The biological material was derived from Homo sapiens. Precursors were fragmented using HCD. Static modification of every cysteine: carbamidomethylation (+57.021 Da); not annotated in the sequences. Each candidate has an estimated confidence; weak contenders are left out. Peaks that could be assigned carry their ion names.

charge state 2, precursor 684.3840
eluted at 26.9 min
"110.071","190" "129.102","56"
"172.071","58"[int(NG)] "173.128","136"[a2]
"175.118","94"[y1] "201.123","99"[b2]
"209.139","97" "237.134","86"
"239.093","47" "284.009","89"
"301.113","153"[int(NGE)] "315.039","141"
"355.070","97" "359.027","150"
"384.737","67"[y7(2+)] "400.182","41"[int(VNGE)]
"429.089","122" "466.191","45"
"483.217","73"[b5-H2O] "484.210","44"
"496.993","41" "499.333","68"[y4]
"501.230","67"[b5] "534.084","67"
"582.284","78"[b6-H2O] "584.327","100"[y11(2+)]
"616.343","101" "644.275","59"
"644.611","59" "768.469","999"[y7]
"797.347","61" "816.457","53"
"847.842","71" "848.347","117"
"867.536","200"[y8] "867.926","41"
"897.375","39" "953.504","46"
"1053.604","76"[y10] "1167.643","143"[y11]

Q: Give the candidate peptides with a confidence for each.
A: TVNGEVPATPVKR (almost certain)

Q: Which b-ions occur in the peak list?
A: b2 and b5.

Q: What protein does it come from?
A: RELT-like protein 1 (RELL1, Q8IUW5), residues 253 to 265.